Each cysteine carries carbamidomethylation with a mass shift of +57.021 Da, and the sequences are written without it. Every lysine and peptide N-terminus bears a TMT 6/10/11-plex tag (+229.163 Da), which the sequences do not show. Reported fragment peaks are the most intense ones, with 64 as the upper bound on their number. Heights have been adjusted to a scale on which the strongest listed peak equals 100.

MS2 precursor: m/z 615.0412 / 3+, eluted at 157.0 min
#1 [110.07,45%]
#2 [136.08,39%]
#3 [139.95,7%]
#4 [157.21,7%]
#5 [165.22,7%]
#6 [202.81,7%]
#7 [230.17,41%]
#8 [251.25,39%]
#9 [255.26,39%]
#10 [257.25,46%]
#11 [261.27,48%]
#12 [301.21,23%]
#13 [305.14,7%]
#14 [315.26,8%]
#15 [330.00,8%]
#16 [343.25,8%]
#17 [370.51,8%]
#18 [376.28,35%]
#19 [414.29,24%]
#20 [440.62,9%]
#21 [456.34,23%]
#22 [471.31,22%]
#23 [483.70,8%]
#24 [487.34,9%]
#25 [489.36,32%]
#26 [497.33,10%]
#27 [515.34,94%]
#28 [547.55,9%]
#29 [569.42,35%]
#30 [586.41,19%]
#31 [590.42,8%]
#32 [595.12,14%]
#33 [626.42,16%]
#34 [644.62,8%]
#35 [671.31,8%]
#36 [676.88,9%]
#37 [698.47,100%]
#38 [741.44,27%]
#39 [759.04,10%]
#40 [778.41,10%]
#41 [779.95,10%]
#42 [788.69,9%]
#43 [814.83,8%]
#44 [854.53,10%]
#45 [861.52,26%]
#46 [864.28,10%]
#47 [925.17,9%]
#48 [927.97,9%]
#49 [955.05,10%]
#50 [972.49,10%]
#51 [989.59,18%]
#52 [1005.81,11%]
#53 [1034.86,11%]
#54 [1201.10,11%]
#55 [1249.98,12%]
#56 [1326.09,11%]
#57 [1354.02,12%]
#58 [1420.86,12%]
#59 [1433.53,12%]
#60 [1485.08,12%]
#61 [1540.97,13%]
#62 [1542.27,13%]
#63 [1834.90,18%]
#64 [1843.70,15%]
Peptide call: ILLEYQLDHLK - 99%
PTMs: only the fixed ones
Formula: C81[13C]8H145N17[15N]2O22
Calculated mass: 1842.1021 Da
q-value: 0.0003
Order taken from the database: none
Peak assignments: 698.47 -> b4 | 110.07 -> immonium H | 230.17 -> intact tag | 136.08 -> immonium Y | 569.42 -> b3 | 376.28 -> y1 | 489.36 -> y2 | 741.44 -> y4 | 861.52 -> b5 | 456.34 -> b2 | 989.59 -> b6 | 626.42 -> y3 | 854.53 -> y5 | 315.26 -> a1 | 343.25 -> b1

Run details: Species of origin: Mytilus galloprovincialis. Sample conditions: run type: fraction series; material: gills; mixed conditions: control, solvent control (acetone) and TDCPP 10 µg/L at 7 and 28 days; extract: high pH reversed-phase peptide fraction; fraction: fraction 6. Proteolytic enzyme: trypsin. Note that the instrument was LTQ Orbitrap Elite.